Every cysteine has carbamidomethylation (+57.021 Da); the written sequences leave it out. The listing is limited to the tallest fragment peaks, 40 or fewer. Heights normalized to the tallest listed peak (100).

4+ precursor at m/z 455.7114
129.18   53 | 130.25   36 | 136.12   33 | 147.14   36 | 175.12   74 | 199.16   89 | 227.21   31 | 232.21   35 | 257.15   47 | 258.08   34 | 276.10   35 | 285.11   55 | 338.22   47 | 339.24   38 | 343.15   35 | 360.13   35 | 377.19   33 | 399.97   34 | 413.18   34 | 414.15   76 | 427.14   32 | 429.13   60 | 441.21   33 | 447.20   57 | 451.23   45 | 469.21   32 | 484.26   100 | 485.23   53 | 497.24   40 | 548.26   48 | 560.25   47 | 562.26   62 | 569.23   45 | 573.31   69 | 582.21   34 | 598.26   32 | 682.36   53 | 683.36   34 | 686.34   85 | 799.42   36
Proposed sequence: HFAGALQIM(ox)CDHFEK (0.99)
Elemental formula: C80H118N22O23S2 | Calculated mass: 1818.8182 Da | Precursor error: -0.9 ppm | Share of listed intensity explained: 27% | Backbone bonds with an ion: 8 of 14 | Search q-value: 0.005 | Protein: Flavodoxin (Tery_2559, Q111R5) | Measured neutral mass: 1818.816 Da | Stretches of unproven order: H1-F2, A3-G4, L6-Q7, I8-C10, H12-F13
Assigned peaks: 147.14 (y1+), 276.10 (y2+), 560.25 (y4+), 548.26 (y8++), 285.11 (b2+), 413.18 (b4+), 484.26 (b5+), 573.31 (b10++), 257.15 (a2+), 451.23 (precursor-H2O++++)

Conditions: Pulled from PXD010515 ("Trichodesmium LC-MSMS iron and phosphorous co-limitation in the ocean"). Sample species: Trichodesmium erythraeum IMS101. Conditions of this sample: strain: IMS101. For digestion, trypsin was used. For these measurements the instrument was Orbitrap Fusion. Low-resolution MS/MS; allow 0.5 m/z on fragment masses.